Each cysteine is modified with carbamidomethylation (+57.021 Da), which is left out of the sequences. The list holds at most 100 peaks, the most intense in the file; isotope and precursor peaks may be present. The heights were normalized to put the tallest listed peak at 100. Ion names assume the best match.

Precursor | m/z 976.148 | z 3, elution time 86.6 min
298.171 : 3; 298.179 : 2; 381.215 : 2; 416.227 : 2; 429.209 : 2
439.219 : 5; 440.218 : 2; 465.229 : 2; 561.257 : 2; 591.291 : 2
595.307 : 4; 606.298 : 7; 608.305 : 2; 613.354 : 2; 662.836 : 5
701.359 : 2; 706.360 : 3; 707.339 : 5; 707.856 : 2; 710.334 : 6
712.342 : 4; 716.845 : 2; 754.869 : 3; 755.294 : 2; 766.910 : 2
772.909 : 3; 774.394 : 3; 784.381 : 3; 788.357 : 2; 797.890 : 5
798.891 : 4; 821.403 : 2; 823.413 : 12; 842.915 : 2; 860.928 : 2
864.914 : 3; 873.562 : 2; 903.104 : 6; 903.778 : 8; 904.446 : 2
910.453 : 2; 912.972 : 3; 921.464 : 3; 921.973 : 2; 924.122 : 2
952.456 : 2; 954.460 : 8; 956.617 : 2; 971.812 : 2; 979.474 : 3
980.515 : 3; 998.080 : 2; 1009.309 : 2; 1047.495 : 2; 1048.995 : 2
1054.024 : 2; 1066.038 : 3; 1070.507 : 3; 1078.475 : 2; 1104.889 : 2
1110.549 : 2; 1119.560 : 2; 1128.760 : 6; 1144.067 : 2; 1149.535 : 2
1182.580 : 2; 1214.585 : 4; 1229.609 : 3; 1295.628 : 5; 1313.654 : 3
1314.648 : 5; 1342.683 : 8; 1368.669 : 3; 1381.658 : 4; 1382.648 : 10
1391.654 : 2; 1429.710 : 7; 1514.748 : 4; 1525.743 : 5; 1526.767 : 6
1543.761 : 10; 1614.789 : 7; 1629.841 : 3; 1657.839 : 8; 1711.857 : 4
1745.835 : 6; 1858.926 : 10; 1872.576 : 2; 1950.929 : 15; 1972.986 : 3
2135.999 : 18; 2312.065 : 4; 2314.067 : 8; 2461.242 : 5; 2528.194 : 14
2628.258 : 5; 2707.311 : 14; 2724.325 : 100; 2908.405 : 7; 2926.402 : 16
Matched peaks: y3 +YEK at 439.22 | y5 +GV at 595.31 | y6 +D at 710.33 | y7 +L at 823.41 | y8 +M at 954.46 | y10++ +LN at 591.29 | y11 +N at 1295.63 | y12 +S at 1382.65 | y18++ at 1047.50 | y20 +GY at 2314.07 | y22 +TI at 2528.19 | y24 +PV at 2724.33 | b6 at 613.35 | b16 at 1745.84 | b17 +L at 1858.93 | b18 +N at 1972.99 | y24-NH3 at 2707.31 | b4-H2O at 381.22 | b13-H2O++ at 707.34 | b14-H2O at 1526.77 | b16-NH3++ at 864.91 | b17-NH3++ at 921.46 | b25-H2O++ at 1381.66 | parent at 2926.40 | int. SNLN at 429.21 | b17-NH3++ isotope at 921.97
Call: TTPVTIGYHCLSTLSNLNMLDGVYEK [near certain, 99%]
Backbone bonds with an ion: 13 of 25; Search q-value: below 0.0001; Neutral mass: 2925.422 Da

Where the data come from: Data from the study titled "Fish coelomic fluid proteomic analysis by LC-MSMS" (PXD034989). Proteolysis was carried out with trypsin. These spectra were measured on timsTOF Pro.